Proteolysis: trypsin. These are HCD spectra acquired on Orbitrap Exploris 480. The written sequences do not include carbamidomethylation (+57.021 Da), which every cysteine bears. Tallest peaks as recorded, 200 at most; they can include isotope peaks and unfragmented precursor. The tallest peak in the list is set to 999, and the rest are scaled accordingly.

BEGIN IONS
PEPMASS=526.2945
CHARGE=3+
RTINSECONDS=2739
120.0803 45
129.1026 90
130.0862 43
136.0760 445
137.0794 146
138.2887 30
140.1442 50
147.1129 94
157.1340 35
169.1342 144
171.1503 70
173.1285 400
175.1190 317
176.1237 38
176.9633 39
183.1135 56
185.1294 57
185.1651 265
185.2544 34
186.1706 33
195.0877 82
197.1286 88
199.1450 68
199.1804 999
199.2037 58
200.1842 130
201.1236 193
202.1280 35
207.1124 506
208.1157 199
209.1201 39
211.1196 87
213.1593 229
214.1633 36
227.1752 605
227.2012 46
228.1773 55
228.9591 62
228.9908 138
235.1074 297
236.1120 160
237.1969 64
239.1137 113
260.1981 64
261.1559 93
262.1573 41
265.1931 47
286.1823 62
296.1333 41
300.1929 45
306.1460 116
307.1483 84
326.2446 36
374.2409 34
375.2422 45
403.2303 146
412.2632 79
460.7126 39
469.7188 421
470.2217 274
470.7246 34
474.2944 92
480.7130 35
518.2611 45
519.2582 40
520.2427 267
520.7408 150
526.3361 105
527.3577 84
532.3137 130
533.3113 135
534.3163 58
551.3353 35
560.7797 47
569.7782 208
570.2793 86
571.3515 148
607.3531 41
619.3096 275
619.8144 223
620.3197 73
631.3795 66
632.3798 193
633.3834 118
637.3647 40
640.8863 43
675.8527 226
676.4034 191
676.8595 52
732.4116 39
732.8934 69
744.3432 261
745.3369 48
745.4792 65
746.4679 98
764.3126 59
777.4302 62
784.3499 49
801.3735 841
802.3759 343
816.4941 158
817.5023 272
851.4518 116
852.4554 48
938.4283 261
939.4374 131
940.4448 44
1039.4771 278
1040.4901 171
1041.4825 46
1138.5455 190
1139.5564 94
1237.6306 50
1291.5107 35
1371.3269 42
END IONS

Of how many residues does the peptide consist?
The peptide is 14 residues long.

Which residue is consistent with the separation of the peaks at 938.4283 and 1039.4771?
That is a gap of 101.0488, so it matches threonine (T) (residue mass 101.0477).

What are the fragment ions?
  175.1190 y1
  403.2303 y3
  518.2611 y4
  744.3432 y6
  801.3735 y7
  938.4283 y8
  469.7188 y8^2
  1039.4771 y9
  520.2427 y9^2
  1138.5455 y10
  569.7782 y10^2
  1237.6306 y11
  619.3096 y11^2
  675.8527 y12^2
  227.1752 b2
  784.3499 y7-NH3
  460.7126 y8-H2O^2
  560.7797 y10-H2O^2
  199.1804 a2
  171.1503 int VV-CO
  173.1285 int VT-CO
  183.1135 int VT-H2O
  185.1651 int IV-CO
  195.0877 int HG
  199.1450 int VV
  201.1236 int VT
  211.1196 int TH-CO
  213.1593 int IV
  239.1137 int TH
  296.1333 int THG
  300.1929 int VVT
  326.2446 int LIV
  176.1237 y1+i
  186.1706 int IV-CO+i
  200.1842 a2+i
  202.1280 int VT+i
  214.1633 int IV+i
  228.1773 b2+i
  470.2217 y8^2+i
  470.7246 y8^2+2i
  520.7408 y9^2+i
  570.2793 y10^2+i
  619.8144 y11^2+i
  620.3197 y11^2+2i
  802.3759 y7+i
  939.4374 y8+i
  940.4448 y8+2i
  1139.5564 y10+i

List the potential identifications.
ILIVVTHGPEDLDR [secure]
Likely also present: AYALVSALGGK (2+), giving y1 147.1129, b2 235.1074, y3 261.1559, b3 306.1460, y4 374.2409, y7 631.3795